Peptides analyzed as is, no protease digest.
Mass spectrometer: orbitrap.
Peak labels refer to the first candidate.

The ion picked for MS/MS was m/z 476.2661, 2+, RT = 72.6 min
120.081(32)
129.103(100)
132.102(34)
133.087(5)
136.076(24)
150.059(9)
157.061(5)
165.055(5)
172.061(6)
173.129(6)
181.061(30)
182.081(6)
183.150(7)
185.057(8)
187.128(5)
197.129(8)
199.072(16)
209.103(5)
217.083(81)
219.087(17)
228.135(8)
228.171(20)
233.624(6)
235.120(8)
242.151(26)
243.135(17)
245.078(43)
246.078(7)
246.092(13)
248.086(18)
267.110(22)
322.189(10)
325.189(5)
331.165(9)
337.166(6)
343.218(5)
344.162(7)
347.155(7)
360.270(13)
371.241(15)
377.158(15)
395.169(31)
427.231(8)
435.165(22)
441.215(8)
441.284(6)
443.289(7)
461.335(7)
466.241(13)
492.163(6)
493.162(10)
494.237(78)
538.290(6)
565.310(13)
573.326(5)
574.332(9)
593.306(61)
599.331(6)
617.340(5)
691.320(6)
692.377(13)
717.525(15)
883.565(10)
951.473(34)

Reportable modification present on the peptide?
None.

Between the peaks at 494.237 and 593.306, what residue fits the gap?
For a gap of 99.069, the match is valine (V), with residue mass 99.068.

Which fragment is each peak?
132.102 = y1; 267.110 = b2; 395.169 = b3; 494.237 = b4; 593.306 = b5; 692.377 = b6; 242.151 = y2-18; 243.135 = y2-17; 377.158 = b3-18; 466.241 = a4; 565.310 = a5

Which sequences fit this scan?
HEQVVVQL
Match probability: 0.99
Alternatives: none close

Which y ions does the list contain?
y1.

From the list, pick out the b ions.
b2, b3, b4, b5 and b6.